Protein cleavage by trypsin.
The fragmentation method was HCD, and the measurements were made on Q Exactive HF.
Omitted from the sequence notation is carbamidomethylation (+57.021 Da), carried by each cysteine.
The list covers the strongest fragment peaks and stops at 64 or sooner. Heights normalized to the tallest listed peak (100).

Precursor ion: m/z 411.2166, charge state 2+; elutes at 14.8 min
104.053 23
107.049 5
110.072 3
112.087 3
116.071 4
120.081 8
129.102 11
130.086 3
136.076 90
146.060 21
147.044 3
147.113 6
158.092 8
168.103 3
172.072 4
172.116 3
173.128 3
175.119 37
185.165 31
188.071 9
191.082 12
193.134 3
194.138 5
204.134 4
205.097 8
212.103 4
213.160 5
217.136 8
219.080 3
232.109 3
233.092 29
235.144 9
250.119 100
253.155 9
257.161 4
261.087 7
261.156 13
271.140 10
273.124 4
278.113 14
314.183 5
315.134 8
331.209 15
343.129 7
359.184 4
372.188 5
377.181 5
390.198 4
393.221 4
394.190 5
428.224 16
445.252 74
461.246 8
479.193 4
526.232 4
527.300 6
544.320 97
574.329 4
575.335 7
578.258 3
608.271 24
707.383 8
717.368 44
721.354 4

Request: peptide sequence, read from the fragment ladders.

At charge 2+, a precursor m/z of 411.2166 gives a neutral mass of 820.419 Da.

The y-ion series, read from the C-terminus, with a start of 19.018 (water plus a proton):
y1 175.119: +156.101 = R
y? 331.209: +156.090 = a gap that may be R, or G + V (this step gives no order)
y? 445.252: +114.043 = N
y? 544.320: +99.068 = V
y? 707.383: +163.063 = Y
Beyond the last y ion, up to the whole peptide (MH+): 114.04 = N

Take a proton (1.007) as the start and read the b series from the N-terminus:
b2 278.113: +277.106 = a gap that may be N + Y (this step gives no order)
b3 377.181: +99.068 = V

These singly charged ions give only part of the sequence: NYVN(156.090 Da)R.

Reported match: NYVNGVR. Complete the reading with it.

- GV: calculated 156.090, observed 156.090
Whole peptide: calculated 820.419 Da, measured 820.419.

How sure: 0.99
Fragment ions:
mz,ion
112.087,imm(R-NH3)
136.076,imm(Y)
158.092,y1-NH3
172.072,internal-NG
175.119,y1
250.119,a2
257.161,y2-NH3
261.087,b2-NH3
271.140,internal-VNG
278.113,b2
314.183,y3-NH3
331.209,y3
377.181,b3
428.224,y4-NH3
445.252,y4
544.320,y5
707.383,y6